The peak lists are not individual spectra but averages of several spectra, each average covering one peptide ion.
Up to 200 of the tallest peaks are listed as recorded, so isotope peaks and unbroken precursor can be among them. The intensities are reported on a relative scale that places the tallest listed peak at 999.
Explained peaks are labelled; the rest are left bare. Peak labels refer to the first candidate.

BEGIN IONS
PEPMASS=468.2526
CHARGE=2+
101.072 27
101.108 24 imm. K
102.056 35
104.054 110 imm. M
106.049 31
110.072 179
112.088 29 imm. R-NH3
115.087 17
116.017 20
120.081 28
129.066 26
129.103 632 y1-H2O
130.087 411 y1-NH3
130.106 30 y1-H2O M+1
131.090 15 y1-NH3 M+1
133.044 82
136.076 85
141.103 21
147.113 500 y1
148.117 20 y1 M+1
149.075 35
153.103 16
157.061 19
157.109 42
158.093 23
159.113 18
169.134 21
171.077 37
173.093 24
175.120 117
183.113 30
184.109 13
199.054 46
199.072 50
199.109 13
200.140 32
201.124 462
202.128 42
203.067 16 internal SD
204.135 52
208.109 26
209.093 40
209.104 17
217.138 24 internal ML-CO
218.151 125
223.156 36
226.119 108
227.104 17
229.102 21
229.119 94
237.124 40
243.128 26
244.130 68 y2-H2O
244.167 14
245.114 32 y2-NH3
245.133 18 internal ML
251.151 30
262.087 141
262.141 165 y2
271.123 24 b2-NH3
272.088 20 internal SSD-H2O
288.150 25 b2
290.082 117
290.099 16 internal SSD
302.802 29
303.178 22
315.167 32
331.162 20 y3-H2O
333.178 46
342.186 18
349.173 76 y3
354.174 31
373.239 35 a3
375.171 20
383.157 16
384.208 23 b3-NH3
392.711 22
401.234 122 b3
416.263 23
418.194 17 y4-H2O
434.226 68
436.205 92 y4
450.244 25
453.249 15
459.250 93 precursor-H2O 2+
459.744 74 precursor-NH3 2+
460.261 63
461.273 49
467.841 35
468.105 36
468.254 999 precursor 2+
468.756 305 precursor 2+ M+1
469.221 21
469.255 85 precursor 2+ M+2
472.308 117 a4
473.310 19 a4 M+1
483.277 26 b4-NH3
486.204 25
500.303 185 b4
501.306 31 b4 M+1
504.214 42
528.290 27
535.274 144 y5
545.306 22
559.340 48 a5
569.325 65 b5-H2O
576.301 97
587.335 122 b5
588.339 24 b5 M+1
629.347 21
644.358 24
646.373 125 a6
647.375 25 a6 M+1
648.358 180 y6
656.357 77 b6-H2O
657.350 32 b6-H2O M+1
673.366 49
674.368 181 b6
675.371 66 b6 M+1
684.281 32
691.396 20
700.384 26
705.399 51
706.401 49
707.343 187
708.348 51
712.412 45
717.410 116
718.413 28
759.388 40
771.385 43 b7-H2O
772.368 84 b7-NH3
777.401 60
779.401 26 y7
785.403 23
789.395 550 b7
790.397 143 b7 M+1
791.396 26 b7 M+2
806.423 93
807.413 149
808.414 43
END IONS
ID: RMLVSSDK (99%)
Theoretical neutral mass: 934.4906 Da
Share of listed intensity explained: 60%
Bonds covered: 7 of 7
Organism: Escherichia coli

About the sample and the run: Sample organism: Escherichia coli. These are HCD spectra.